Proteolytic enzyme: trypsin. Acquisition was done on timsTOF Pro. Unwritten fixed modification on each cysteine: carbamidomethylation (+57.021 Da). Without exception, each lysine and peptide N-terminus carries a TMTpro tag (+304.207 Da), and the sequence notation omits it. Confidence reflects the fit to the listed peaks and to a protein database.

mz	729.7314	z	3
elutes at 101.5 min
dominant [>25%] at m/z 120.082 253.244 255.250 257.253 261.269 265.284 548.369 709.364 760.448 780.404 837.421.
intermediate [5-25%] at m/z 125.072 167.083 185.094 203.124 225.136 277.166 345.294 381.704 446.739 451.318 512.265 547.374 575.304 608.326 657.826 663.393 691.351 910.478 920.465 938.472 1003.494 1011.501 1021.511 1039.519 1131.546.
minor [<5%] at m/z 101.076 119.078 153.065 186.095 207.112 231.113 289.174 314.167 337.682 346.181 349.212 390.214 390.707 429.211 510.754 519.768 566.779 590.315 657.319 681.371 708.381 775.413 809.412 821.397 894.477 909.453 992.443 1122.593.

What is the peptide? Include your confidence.
SESTAGTTQFIPDPK
Certainty: 0.99
Other possibilities: none close

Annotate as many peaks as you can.
451.318 → y1
548.369 → y2
663.393 → y3
760.448 → y4
709.364 → b4
780.404 → b5
837.421 → b6
938.472 → b7
1039.519 → b8
590.315 → b3-H2O
691.351 → b4-H2O
920.465 → b7-H2O
1021.511 → b8-H2O
681.371 → a4
910.478 → a7
120.082 → imm. F